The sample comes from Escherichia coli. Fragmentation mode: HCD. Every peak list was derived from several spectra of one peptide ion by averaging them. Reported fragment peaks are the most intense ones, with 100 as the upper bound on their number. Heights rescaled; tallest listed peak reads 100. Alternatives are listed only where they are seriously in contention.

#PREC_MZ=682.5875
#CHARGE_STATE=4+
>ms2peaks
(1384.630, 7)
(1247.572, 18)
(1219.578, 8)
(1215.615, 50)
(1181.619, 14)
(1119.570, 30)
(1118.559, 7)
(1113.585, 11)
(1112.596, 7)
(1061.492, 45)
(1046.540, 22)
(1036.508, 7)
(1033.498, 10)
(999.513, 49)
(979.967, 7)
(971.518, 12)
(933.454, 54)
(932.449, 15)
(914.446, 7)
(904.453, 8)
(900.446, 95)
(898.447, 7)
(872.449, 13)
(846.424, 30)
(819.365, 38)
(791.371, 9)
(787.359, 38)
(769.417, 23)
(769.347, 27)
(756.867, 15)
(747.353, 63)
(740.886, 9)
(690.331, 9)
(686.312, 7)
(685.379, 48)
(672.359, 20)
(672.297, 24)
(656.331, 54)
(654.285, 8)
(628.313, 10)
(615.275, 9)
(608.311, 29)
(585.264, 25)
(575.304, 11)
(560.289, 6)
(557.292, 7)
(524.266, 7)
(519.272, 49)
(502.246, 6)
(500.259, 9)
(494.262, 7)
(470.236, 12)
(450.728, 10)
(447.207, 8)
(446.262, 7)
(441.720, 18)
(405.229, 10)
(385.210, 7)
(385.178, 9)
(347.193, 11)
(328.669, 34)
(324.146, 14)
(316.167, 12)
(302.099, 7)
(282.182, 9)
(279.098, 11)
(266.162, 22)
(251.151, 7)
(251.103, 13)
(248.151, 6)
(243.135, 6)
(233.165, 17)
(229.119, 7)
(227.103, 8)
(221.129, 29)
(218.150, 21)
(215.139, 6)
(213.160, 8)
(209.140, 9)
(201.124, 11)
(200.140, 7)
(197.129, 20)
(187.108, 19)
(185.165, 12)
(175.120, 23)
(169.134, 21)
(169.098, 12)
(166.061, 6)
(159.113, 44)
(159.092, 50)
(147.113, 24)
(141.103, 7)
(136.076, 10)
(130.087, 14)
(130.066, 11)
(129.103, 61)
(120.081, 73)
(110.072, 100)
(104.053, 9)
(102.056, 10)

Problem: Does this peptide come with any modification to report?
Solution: No modifications to list.

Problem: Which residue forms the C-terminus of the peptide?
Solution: Arginine, written R.

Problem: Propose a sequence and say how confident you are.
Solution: {"RTPDDSFLEWHKPAFMLHNMVR": "almost certain"}

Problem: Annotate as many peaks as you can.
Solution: imm(H) at 110.072, imm(F) at 120.081, y5 at 656.331, imm(W) at 159.092, y10 at 1215.615, y4 at 519.272, b9 at 1061.492, b7 at 819.365, y5(2+) at 328.669, y10(2+) at 608.311, b5 at 585.264, b6 at 672.297, y1 at 175.120, y6 at 769.417, int. HK at 266.162, y11(2+) at 672.359, b10 at 1247.572, b8 at 932.449, b12(2+) at 756.867, int. WH at 324.146, int. PAF at 316.167, int. PA at 169.098, b4 at 470.236, imm(E) at 102.056, y3 at 405.229, y7(2+) at 450.728, a9 at 1033.498, a7 at 791.371, imm(M) at 104.053, y12(2+) at 740.886, b6-H2O at 654.285, a10 at 1219.578, int. PAFM at 447.207, a8 at 904.453, y9 at 1118.559, b15(2+) at 914.446, y8(2+) at 524.266, b17(2+) at 1036.508, b11 at 1384.630, y6(2+) at 385.210, y12(3+) at 494.262, int. LH at 251.151, b16(2+) at 979.967, y14(2+) at 898.447, int. PA-CO at 141.103, int. PAFML at 560.289, y4-NH3 at 502.246, int. LE at 243.135, int. LE-CO at 215.139